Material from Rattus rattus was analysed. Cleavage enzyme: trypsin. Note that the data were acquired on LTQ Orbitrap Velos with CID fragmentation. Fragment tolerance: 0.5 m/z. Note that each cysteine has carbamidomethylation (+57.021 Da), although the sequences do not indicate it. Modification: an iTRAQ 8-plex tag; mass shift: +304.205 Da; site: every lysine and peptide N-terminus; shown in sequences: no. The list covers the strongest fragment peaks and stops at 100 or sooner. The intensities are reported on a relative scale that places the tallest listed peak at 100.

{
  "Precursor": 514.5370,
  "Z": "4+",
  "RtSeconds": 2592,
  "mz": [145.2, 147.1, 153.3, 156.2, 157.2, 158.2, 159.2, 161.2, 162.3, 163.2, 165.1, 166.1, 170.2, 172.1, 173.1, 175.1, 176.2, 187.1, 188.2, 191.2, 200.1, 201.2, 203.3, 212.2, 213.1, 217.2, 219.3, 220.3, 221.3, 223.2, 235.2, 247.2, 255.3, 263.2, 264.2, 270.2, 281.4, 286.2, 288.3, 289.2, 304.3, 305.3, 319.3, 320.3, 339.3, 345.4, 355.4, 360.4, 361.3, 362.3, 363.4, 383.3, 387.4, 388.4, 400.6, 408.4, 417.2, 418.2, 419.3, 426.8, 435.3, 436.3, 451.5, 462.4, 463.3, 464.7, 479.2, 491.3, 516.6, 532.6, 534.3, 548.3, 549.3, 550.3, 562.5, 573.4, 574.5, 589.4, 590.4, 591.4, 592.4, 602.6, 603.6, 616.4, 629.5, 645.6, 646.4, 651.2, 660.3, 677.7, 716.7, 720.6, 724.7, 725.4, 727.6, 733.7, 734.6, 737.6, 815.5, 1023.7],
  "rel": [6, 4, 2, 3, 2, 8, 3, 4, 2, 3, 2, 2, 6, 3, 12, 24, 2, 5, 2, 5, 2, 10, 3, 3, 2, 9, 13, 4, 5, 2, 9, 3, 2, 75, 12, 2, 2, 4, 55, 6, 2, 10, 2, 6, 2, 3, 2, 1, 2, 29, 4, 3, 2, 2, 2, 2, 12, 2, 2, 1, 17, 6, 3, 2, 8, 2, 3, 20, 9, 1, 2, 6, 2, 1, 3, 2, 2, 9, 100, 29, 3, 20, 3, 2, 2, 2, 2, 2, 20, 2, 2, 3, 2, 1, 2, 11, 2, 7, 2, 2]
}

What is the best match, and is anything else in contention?
- GEVFDGDPDKVLR, probability 99%

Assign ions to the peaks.
m/z 158.2: y1-17
m/z 175.1: y1
m/z 288.3: y2
m/z 362.3: b1
m/z 363.4: b1 13C
m/z 463.3: a2
m/z 491.3: b2
m/z 516.6: y6^2+
m/z 590.4: b3
m/z 591.4: b3 13C
m/z 602.6: y8^2+
m/z 660.3: y9^2+
m/z 733.7: y10^2+

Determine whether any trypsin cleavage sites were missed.
1, namely after K10.

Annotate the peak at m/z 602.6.
The peak at m/z 602.6 is the ion y8^2+, which here means the last 8 residues (GDPDKVLR), charge 2+.

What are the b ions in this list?
b1, b2 and b3.

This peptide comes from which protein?
Mitochondrial import inner membrane translocase subunit TIM44 (Timm44, O35094, Rattus norvegicus), residues 407 to 419.